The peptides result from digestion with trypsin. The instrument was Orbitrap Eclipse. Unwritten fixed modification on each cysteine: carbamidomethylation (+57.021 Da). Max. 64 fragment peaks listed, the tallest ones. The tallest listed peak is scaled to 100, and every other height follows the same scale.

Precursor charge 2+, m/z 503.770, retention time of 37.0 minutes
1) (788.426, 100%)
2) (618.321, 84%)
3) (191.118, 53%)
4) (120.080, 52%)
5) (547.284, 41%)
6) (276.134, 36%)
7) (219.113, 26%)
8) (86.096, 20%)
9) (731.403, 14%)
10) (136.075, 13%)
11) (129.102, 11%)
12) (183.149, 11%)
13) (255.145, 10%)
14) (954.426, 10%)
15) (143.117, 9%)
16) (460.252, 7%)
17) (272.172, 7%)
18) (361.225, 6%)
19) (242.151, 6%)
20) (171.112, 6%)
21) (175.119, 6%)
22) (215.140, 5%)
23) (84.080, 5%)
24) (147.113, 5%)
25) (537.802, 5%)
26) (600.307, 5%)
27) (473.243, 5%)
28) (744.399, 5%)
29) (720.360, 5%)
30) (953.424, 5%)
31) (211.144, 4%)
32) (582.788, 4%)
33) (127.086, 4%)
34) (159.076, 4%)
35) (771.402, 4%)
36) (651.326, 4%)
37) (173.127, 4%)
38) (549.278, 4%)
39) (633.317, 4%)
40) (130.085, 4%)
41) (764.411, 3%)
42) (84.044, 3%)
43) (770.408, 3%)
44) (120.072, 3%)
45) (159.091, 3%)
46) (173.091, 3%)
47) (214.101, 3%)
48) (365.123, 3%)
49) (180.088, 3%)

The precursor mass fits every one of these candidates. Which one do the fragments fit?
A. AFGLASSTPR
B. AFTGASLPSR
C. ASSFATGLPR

The answer is A.

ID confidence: 0.99
Marked peaks:
y8 788.426
y6 618.321
a2 191.118
imm(F) 120.080
b6 547.284
b3 276.134
b2 219.113
imm(L/I) 86.096
y7 731.403
y2-NH3 255.145
internal-GL-CO 143.117
b5 460.252
y2 272.172
internal-GLA 242.151
internal-GL 171.112
y1 175.119
y6-H2O 600.307
internal-AS 159.076
y8-NH3 771.402
y8-H2O 770.408